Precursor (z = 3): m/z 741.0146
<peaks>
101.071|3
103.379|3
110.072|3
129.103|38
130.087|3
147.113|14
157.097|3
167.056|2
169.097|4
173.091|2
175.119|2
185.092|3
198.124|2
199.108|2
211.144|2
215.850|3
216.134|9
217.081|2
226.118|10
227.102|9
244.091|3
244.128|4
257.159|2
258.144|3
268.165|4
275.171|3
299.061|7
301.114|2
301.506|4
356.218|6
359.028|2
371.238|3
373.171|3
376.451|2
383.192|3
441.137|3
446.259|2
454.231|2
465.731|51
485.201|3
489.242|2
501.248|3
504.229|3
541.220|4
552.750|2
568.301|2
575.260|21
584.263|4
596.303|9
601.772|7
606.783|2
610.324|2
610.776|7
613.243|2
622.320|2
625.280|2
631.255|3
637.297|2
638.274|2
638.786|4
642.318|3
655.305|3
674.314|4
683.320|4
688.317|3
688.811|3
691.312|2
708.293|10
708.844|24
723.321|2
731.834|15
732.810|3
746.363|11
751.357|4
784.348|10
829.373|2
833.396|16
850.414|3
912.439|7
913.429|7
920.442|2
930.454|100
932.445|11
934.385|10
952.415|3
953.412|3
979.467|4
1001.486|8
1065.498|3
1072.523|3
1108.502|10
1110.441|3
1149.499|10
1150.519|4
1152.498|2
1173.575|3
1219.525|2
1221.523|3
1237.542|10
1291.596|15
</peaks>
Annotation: y1 +K = 147.11; y4 +VAE = 446.26; y7 +GNE = 746.36; y8 +S = 833.40; y9 +P = 930.45; y9^2+ = 465.73; y10 +A = 1001.49; y10^2+ = 501.25; y11 +A = 1072.52; b2 +SK = 216.13; b3^2+ +P = 157.10; b6 +EPA = 610.32; b10 = 920.44; b11^2+ +G = 489.24; b13 +GD = 1149.50; b13^2+ = 575.26; b14^2+ +A = 610.78; b15 +A = 1291.60; y1-18 = 129.10; y1-17 = 130.09; y2-18 = 258.14; y9-18 = 912.44; y9-17 = 913.43; b2-18 = 198.12; b2-17 = 199.11; b14-18^2+ = 601.77; b15-18^2+ = 637.30; internal PA = 169.10; internal PS = 185.09; internal PE = 227.10; internal NE = 244.09; internal PAV = 268.17; internal GNE = 301.11; internal PSGNE = 485.20; internal PSGNEV = 584.26
Potential peptides:
#1 SKPEPAVN(-nh3)GGGGDAAPSGNEVAEK - 0.70
#2 something unlisted - 0.30
Precursor neutral mass: 2220.022 Da

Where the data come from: Experimental condition: organism: Gallus gallus; fraction: high-pH fraction 7. Proteolysis was carried out with trypsin. Mass spectrometer Q Exactive, fragmentation HCD.